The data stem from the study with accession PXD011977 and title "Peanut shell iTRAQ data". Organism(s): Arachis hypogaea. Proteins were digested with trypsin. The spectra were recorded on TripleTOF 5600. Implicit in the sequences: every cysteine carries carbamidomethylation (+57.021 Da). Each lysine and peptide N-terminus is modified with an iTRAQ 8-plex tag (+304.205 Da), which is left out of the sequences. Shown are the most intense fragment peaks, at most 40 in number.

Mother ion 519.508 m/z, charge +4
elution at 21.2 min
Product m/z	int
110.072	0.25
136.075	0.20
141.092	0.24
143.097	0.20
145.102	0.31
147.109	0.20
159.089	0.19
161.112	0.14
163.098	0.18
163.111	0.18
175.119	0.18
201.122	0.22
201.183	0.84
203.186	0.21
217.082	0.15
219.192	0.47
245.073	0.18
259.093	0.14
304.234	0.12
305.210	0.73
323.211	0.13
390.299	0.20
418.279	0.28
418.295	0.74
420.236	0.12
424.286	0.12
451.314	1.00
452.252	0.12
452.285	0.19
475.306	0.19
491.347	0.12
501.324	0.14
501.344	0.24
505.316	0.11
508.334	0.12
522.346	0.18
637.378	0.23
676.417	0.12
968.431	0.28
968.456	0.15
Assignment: FNDDGDLIDEDAK
Probability: 0.90
Modified residues: only the fixed ones
Elemental formula: C75[13C]14H139N21[15N]2O33
Monoisotopic mass: 2074.0316 Da
Explained intensity: 28%
Measured neutral mass: 2074.003 Da
Order taken from the database: N2-D6, L7-E10
Ions assigned:
451.314,y1
305.210,tag ion
968.431,b6
637.378,y3
452.285,b1
522.346,y2
424.286,a1
505.316,y2-17